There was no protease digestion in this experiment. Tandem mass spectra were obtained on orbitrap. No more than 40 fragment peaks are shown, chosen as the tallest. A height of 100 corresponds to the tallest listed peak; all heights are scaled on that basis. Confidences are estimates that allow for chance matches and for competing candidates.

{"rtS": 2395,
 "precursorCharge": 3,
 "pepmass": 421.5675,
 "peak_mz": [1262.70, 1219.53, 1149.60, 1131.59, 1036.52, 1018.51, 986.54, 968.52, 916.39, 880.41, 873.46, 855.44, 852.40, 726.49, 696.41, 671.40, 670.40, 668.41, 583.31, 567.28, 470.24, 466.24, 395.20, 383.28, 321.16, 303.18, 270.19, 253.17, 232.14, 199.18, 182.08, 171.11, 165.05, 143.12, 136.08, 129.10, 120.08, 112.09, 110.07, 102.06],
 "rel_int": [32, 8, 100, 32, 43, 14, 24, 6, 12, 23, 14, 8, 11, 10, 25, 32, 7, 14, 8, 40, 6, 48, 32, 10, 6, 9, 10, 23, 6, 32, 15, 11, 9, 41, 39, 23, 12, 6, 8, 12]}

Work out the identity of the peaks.
- 102.06: imm(E)
- 112.09: imm(R-NH3)
- 136.08: imm(Y)
- 182.08: y1
- 199.18: a2
- 270.19: IR internal
- 321.16: y2-NH3
- 383.28: b3
- 395.20: y3
- 466.24: y4
- 470.24: RPSE internal
- 567.28: y5
- 668.41: a6
- 696.41: b6
- 880.41: y8
- 1018.51: y9-H2O
- 1036.52: y9
- 1131.59: y10-H2O
- 1149.60: y10

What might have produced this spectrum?
IIRPSETAGRY
Reliability: almost certain, 99%

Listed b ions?
b3 and b6.

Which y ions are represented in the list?
y1, y3, y4, y5, y8, y9 and y10.

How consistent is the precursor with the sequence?
The calculated value is m/z 421.5666, and the resulting error is +2.2 ppm.